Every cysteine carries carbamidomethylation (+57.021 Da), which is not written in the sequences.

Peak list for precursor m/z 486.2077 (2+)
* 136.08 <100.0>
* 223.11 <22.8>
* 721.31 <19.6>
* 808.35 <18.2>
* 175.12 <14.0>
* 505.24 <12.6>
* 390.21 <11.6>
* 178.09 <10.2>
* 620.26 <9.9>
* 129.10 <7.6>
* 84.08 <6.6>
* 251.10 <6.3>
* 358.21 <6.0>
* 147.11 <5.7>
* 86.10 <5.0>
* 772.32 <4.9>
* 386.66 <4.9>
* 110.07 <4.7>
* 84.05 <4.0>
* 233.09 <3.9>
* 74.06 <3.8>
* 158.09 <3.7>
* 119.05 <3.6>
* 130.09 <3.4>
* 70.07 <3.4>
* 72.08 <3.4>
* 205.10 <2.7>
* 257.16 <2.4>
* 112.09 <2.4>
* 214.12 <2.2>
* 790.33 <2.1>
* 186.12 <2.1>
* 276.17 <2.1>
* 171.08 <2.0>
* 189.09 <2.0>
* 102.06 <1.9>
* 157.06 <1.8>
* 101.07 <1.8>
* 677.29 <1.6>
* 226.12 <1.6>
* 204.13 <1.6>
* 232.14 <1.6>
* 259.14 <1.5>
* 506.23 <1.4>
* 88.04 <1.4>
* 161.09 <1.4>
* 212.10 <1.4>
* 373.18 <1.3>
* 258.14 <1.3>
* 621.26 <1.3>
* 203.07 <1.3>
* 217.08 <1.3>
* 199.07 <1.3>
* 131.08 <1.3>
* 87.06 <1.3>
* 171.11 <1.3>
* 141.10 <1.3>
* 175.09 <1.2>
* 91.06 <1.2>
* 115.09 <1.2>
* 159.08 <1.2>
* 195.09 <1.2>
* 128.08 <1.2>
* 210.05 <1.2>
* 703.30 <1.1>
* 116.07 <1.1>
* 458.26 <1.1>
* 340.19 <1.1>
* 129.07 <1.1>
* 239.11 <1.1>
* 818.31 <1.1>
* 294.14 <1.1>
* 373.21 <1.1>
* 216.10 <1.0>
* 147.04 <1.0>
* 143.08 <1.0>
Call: YSTDDNTR
Est. probability: 99%
Molecular formula: C38H58N12O18 | Monoisotopic mass: 970.3992 Da | Precursor neutral mass: 970.401 Da
Fragment ions: {"74.06": "imm(T)", "87.06": "imm(N)", "88.04": "imm(D)", "112.09": "imm(R-NH3)", "136.08": "imm(Y)", "158.09": "y(1)-NH3+", "161.09": "internal ST-CO", "171.08": "internal ST-H2O", "175.12": "y(1)+", "189.09": "internal ST", "199.07": "internal TD-H2O", "216.10": "internal NT", "217.08": "internal TD", "223.11": "a(2)+", "233.09": "b(2)-H2O+", "251.10": "b(2)+", "259.14": "y(2)-NH3+", "276.17": "y(2)+", "390.21": "y(3)+", "505.24": "y(4)+", "620.26": "y(5)+", "703.30": "y(6)-H2O+", "721.31": "y(6)+", "790.33": "y(7)-H2O+", "808.35": "y(7)+"}

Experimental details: Species listed for the study: Caenorhabditis elegans and Homo sapiens. Enzymatic digestion was performed using trypsin. Fragmentation was carried out by HCD, with Q Exactive HF as the instrument.